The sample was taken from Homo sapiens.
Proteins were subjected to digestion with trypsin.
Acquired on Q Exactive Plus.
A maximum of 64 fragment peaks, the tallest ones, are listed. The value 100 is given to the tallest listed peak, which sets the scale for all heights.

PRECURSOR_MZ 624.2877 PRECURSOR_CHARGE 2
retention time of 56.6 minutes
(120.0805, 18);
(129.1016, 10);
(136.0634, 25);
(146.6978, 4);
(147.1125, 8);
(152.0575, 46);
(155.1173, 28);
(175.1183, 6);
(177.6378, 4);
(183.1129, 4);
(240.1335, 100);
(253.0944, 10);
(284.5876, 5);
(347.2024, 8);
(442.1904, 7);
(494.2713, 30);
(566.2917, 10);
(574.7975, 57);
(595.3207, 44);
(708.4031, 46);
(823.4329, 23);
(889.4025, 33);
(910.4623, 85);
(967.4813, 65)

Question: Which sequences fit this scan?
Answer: S(ph)LGSDLTFATR
Estimated probability: 0.99

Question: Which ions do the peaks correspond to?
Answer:
120.0805,F immonium
175.1183,y(1)
183.1129,b(2)-98
240.1335,b(3)-98
253.0944,a(2)
347.2024,y(3)
442.1904,b(5)-98
494.2713,y(4)
595.3207,y(5)
708.4031,y(6)
823.4329,y(7)
910.4623,y(8)
967.4813,y(9)